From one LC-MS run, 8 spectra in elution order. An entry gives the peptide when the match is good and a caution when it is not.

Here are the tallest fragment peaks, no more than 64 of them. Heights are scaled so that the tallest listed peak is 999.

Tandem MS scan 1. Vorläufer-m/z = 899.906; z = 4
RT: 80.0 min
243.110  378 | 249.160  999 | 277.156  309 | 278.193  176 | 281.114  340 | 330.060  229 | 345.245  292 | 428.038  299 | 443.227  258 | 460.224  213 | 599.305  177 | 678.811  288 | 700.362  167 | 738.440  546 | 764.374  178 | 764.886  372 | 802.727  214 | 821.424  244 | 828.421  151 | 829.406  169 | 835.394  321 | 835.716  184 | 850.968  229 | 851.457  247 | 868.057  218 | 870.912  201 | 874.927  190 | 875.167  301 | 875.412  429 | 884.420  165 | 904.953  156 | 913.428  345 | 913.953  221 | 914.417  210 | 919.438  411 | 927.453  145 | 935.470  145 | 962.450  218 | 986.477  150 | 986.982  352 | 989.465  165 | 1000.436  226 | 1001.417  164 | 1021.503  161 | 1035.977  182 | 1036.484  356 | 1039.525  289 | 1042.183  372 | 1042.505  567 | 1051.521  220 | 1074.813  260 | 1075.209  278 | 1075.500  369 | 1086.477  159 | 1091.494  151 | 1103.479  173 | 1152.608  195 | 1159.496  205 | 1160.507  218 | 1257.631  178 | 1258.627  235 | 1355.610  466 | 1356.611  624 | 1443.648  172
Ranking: {"LYSAVK(+4)EDELM(ox)EFS(ph)DLES(ph)DSEEK(+4)PC(cam)AK(+4)PR(+6)": "65%", "LYSAVK(+4)EDELM(ox)EFS(ph)DLESDS(ph)EEK(+4)PC(cam)AK(+4)PR(+6)": "25%"}
Protein's organism: Homo sapiens | Observed mass: 3595.595 Da
Assignments (first sequence): 249.160 = a2 | 277.156 = b2 | 278.193 = y2 | 700.362 = y12-H3PO4++ | 738.440 = y6 | 764.886 = y13-H3PO4++ | 821.424 = y14-H3PO4++ | 875.412 = precursor-H3PO4++++ | 962.450 = y16-H3PO4++ | 1021.503 = b9-H2O | 1035.977 = y17-H3PO4++ | 1036.484 = y17-H3PO4++ 13C | 1039.525 = b9 | 1152.608 = b10

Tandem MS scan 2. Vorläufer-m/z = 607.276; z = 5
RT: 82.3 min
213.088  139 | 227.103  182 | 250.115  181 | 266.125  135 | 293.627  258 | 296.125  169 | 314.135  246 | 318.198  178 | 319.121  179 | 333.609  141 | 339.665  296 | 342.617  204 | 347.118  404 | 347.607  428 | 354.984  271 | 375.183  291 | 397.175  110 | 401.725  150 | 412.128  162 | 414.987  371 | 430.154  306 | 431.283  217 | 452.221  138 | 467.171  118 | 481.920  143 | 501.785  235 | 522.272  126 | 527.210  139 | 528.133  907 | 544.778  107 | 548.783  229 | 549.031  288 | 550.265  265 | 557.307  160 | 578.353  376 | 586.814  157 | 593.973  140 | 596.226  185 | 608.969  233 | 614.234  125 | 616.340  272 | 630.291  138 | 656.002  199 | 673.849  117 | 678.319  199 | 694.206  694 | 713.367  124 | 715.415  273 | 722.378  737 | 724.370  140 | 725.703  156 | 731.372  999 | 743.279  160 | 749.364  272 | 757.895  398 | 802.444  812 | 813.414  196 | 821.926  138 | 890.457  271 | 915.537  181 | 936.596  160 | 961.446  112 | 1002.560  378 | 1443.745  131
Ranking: {"C(cam)WT(ph)PSEPESVHQAPDTQSISHFLHR(+6)": "98%"}
Mods: carbamidomethylation on C1, phosphorylation on T3 and a heavy SILAC label on R25 | Calculated monoisotopic mass: 3031.3379 Da | Matched intensity: 67% | Bonds covered: 17 of 24 | Protein's organism: Homo sapiens | Observed mass: 3031.344 Da | Stretches of unproven order: C1-W2, P4-E6, P7-E8, S9-V10, T16-Q17, H24-R25
Assignments: 213.088 = internal PD | 227.103 = internal EP | 266.125 = internal HQ | 296.125 = internal PSE-H2O | 314.135 = internal PSE | 318.198 = y2 | 319.121 = a2 | 347.118 = b2 | 401.725 = y6++ | 430.154 = b3-H3PO4 | 431.283 = y3 | 481.920 = y12+++ | 501.785 = y8++ | 527.210 = b4-H3PO4 | 528.133 = b3 | 550.265 = internal PESVH | 578.353 = y4 | 593.973 = y15+++ | 614.234 = b5-H3PO4 | 616.340 = y10++ | 656.002 = y17+++ | 673.849 = y11++ | 678.319 = internal PESVHQ | 694.206 = b5-H2O | 713.367 = y12-H2O++ | 715.415 = y5 | 722.378 = y12++ | 731.372 = y19+++ | 743.279 = b6-H3PO4 | 757.895 = y13++ | 802.444 = y6 | 813.414 = y14-NH3++ | 821.926 = y14++ | 890.457 = y15++ | 915.537 = y7 | 1002.560 = y8 | 1443.745 = y12

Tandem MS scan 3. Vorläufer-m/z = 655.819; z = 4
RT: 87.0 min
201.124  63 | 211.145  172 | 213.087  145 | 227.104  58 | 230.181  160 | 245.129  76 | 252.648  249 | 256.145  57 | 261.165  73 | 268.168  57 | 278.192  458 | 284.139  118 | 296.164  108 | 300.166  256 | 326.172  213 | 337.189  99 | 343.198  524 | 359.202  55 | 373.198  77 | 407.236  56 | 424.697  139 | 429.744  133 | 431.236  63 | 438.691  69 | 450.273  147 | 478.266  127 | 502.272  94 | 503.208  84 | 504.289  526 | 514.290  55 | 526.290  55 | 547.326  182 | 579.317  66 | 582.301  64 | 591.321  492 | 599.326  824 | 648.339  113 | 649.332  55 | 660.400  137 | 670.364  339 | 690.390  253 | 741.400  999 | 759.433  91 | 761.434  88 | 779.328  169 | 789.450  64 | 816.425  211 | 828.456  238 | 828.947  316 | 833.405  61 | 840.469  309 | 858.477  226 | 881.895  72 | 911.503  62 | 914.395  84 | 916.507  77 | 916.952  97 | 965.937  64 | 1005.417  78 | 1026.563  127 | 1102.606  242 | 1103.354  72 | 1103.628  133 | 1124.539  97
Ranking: {"K(+4)PS(ph)PSES(ph)PEPWK(+4)PFPAVSPEPR(+6)": "70%", "K(+4)PSPS(ph)ES(ph)PEPWK(+4)PFPAVSPEPR(+6)": "15%", "K(+4)PS(ph)PS(ph)ESPEPWK(+4)PFPAVSPEPR(+6)": "15%"}
Protein's organism: Homo sapiens | Observed mass: 2619.247 Da
Assignments (first sequence): 230.181 = b2 | 252.648 = y4++ | 261.165 = y2-NH3 | 268.168 = internal PAV | 278.192 = y2 | 296.164 = y5++ | 337.189 = y6-NH3++ | 407.236 = y3 | 429.744 = y8++ | 438.691 = b8-H3PO4++ | 504.289 = y4 | 591.321 = y5 | 690.390 = y6 | 759.433 = y13++ | 761.434 = y7 | 779.328 = b7-H3PO4 | 840.469 = y8-H2O | 858.477 = y8 | 881.895 = b14++ | 916.952 = b16-H3PO4++ | 965.937 = b16++ | 1005.417 = b9-H3PO4 | 1102.606 = y10

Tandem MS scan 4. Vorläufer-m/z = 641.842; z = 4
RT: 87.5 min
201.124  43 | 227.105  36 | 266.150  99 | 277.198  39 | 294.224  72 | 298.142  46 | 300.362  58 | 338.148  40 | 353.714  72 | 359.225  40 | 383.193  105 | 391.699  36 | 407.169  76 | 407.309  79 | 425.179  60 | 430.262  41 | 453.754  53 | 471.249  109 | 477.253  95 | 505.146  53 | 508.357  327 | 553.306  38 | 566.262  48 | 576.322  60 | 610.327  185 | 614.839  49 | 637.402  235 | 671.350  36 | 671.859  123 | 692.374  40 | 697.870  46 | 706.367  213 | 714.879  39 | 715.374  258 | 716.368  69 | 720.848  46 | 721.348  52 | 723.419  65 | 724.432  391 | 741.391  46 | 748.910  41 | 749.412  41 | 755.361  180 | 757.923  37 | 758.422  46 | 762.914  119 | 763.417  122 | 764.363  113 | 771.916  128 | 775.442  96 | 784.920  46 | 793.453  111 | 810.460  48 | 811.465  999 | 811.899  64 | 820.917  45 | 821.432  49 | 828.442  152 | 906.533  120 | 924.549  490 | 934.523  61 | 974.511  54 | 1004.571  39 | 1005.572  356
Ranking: {"APEK(+4)PLHEVPS(ph)GNSLLSSETILR(+6)": "99%"}
Mods: a SILAC label on K4, phosphorylation on S11 and a heavy SILAC label on R23 | Calculated monoisotopic mass: 2563.3292 Da | Matched intensity: 64% | Bonds covered: 13 of 22 | Protein's organism: Homo sapiens | Observed mass: 2563.339 Da | Stretches of unproven order: A1-E3, P5-E8, P10-N13, L22-R23
Assignments: 201.124 = internal SL | 227.105 = internal PE | 277.198 = y2-NH3 | 294.224 = y2 | 298.142 = b3 | 353.714 = y6-H2O++ | 359.225 = internal PEK(+4) | 407.309 = y3 | 430.262 = b4 | 453.754 = b8++ | 508.357 = y4 | 614.839 = b12-H3PO4++ | 637.402 = y5 | 671.859 = b13-H3PO4++ | 715.374 = b14-H3PO4++ | 720.848 = b13++ | 721.348 = b13++ 13C | 724.432 = y6 | 755.361 = b14-H2O++ | 764.363 = b14++ | 771.916 = b15-H3PO4++ | 793.453 = y7-H2O | 811.465 = y7 | 811.899 = b15-H2O++ | 906.533 = y8-H2O | 924.549 = y8 | 1005.572 = b9

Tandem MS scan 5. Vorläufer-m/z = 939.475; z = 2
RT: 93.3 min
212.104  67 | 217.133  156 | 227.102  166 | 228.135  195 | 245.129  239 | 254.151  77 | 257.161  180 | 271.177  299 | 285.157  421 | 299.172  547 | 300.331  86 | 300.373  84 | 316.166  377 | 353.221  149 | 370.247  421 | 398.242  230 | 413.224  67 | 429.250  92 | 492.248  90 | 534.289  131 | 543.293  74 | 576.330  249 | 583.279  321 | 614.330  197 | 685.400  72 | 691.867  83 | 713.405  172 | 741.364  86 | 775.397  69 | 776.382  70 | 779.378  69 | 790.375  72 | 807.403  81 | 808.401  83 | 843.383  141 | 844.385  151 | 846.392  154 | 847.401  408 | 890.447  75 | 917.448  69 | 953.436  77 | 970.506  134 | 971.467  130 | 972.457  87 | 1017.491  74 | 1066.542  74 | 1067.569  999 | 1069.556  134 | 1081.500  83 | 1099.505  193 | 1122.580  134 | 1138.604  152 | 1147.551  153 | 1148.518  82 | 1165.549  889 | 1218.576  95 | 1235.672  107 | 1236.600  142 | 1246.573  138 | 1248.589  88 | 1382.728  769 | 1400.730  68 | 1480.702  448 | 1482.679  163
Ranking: {"LGGAVPFAPPEVS(ph)PEQAK(+4)": "90%"}
Mods: phosphorylation on S13 and a SILAC label on K18 | Calculated monoisotopic mass: 1876.9274 Da | Matched intensity: 65% | Bonds covered: 6 of 17 | Protein's organism: Homo sapiens | Observed mass: 1876.935 Da | Stretches of unproven order: L1-G3, P6-F7, P9-S13, P14-K18
Assignments: 217.133 = internal PF-CO | 227.102 = internal PE | 228.135 = b3 | 245.129 = internal PF | 271.177 = a4 | 285.157 = internal GGAV | 299.172 = b4 | 316.166 = internal PFA | 370.247 = a5 | 398.242 = b5 | 534.289 = y10-H3PO4++ | 576.330 = y5 | 583.279 = y10++ | 691.867 = y13-H3PO4++ | 713.405 = b8 | 953.436 = y8-H2O | 970.506 = y9-H3PO4 | 1067.569 = y10-H3PO4 | 1138.604 = y11-H3PO4 | 1147.551 = y10-H2O | 1148.518 = y10-NH3 | 1165.549 = y10 | 1218.576 = y11-H2O | 1236.600 = y11 | 1382.728 = y13-H3PO4 | 1480.702 = y13

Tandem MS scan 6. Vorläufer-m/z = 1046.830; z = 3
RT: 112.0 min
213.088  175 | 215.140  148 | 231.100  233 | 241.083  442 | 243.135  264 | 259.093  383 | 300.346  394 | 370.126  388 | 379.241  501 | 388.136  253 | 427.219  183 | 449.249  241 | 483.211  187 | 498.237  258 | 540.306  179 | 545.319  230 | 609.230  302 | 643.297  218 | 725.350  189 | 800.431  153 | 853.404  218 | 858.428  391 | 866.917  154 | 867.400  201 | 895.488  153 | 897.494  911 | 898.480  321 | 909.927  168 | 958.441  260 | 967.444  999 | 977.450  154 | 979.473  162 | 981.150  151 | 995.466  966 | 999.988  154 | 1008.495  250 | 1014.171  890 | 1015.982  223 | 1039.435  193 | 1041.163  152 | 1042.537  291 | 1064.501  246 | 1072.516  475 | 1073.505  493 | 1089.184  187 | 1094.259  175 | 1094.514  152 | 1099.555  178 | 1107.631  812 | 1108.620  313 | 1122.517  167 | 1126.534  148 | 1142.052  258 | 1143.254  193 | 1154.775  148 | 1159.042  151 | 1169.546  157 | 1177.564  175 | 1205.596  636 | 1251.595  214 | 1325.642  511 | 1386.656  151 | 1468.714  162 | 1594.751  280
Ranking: {"TPLDLFAHFGPEPGDHSDPLPPSAPS(ph)PTR(+6)": "98%"}
Mods: phosphorylation on S26 and a heavy SILAC label on R29 | Calculated monoisotopic mass: 3137.4591 Da | Matched intensity: 64% | Bonds covered: 14 of 28 | Protein's organism: Homo sapiens | Observed mass: 3137.468 Da | Stretches of unproven order: T1-D4, F6-H8, P11-E12, P13-D15, H16-S17, S23-A24, P25-S26, P27-R29
Assignments: 213.088 = internal DP | 379.241 = y3 | 427.219 = b4 | 449.249 = y9-H3PO4++ | 498.237 = y9++ | 540.306 = b5 | 545.319 = y5-H3PO4 | 609.230 = internal PGDHSD | 643.297 = y5 | 800.431 = y8-H3PO4 | 858.428 = y17-H3PO4++ | 897.494 = y9-H3PO4 | 909.927 = b17++ | 958.441 = b18-H2O++ | 967.444 = b18++ | 977.450 = y9-H2O | 995.466 = y9 | 999.988 = y20-H3PO4++ | 1014.171 = precursor-H3PO4+++ | 1015.982 = b19++ | 1041.163 = precursor-NH3+++ | 1042.537 = b9 | 1072.516 = b20++ | 1073.505 = y21-H3PO4++ | 1099.555 = b10 | 1107.631 = y11-H3PO4 | 1122.517 = y21++ | 1142.052 = y22-H3PO4++ | 1169.546 = b22++ | 1177.564 = y23-H3PO4++ | 1205.596 = y11 | 1325.642 = b12 | 1594.751 = b15

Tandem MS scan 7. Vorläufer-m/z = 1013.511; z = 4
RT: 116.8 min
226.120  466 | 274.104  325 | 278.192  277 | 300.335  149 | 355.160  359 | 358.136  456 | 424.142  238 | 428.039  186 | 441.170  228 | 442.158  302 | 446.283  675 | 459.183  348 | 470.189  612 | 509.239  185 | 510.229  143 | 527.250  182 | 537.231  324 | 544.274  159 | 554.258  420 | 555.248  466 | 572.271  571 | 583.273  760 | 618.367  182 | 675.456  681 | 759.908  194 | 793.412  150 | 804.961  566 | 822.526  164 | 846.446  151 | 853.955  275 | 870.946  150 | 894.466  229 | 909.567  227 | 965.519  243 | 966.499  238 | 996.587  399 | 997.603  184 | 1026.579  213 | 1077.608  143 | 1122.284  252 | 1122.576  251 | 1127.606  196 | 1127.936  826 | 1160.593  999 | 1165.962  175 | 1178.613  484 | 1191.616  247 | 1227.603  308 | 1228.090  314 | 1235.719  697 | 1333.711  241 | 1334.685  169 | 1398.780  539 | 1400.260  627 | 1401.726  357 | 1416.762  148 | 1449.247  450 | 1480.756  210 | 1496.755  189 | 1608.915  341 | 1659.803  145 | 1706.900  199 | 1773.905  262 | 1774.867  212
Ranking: {"NAGDTLPQEDLPLTK(+4)PEMFENPLYGS(ph)LSSFPK(+4)PAPR(+6)": "90%"}
Mods: a SILAC label on K15, phosphorylation on S26, a SILAC label on K32 and a heavy SILAC label on R36 | Calculated monoisotopic mass: 4050.0033 Da | Matched intensity: 68% | Bonds covered: 14 of 35 | Protein's organism: Homo sapiens | Observed mass: 4050.015 Da | Stretches of unproven order: N1-D4, P7-L11, P12-K15, P16-N21, P22-L23, G25-L27, P31-K32, P33-A34, P35-R36
Assignments: 226.120 = internal PQ | 274.104 = internal GDT | 278.192 = y2 | 355.160 = internal PQE | 358.136 = b4 | 441.170 = b5-H2O | 442.158 = b5-NH3 | 446.283 = y4 | 459.183 = b5 | 470.189 = internal PQED | 544.274 = a6 | 554.258 = b6-H2O | 555.248 = b6-NH3 | 572.271 = b6 | 583.273 = internal PQEDL | 618.367 = y12-H3PO4++ | 675.456 = y6 | 804.961 = y15-H3PO4++ | 822.526 = y7 | 853.955 = y15++ | 909.567 = y8 | 966.499 = y25+++ | 996.587 = y9 | 1160.593 = y30+++ | 1178.613 = y21-H3PO4++ | 1227.603 = y21++ | 1235.719 = y12-H3PO4 | 1333.711 = y12 | 1398.780 = y13-H3PO4 | 1400.260 = y25-H3PO4++ | 1449.247 = y25++ | 1496.755 = y13 | 1608.915 = y15-H3PO4 | 1706.900 = y15

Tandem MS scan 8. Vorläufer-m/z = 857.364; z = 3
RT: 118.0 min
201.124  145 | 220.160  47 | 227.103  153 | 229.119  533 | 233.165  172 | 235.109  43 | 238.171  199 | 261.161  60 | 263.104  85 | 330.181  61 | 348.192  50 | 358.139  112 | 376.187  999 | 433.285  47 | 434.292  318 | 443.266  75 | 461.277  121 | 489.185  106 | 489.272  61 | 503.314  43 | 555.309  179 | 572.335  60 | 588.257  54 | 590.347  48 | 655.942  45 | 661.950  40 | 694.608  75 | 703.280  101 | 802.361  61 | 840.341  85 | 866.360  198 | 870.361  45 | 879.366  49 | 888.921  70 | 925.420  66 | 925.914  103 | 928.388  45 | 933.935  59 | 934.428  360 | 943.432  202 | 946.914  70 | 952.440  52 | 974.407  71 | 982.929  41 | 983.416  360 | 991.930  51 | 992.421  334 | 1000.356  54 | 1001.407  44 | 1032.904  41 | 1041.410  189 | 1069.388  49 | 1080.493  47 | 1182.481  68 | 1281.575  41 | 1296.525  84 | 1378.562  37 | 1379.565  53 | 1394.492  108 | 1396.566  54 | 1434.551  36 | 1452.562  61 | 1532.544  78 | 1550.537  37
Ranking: {"LDFLPEMMVDHC(cam)S(ph)LNSS(ph)PVSK(+4)": "95%"}
Mods: carbamidomethylation on C12, phosphorylation on S13, phosphorylation on S17 and a SILAC label on K21 | Calculated monoisotopic mass: 2569.0643 Da | Matched intensity: 54% | Bonds covered: 6 of 20 | Protein's organism: Homo sapiens | Observed mass: 2569.070 Da | Stretches of unproven order: L1-D2, P5-L14, N15-S17, P18-V19, S20-K21
Assignments: 201.124 = a2 | 220.160 = y2-H2O | 227.103 = internal PE | 229.119 = b2 | 233.165 = internal FL-CO | 235.109 = internal DF-CO | 238.171 = y2 | 261.161 = internal FL | 263.104 = internal DF | 348.192 = a3 | 376.187 = b3 | 434.292 = y4 | 461.277 = a4 | 489.185 = internal PEMM | 489.272 = b4 | 503.314 = y5-H3PO4 | 588.257 = internal PEMMV | 590.347 = y6-H3PO4 | 703.280 = internal PEMMVD | 802.361 = y7 | 879.366 = y15-H3PO4++ | 992.421 = y17-H3PO4++ | 1032.904 = y17-NH3++ | 1041.410 = y17++

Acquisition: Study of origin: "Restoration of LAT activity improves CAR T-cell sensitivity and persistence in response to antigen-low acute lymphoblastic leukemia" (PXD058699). Organism: Homo sapiens. Sample conditions: strain: Jurkat (CD22BBz CAR clone) co-incubated with NALM6; material: cells; time: 15 min co-incubation; extract: phosphopeptides (TiO2 and Fe-NTA enrichment); fraction: high pH fraction 11. Protease used: trypsin. Spectra were recorded on Q Exactive HF-X using HCD fragmentation.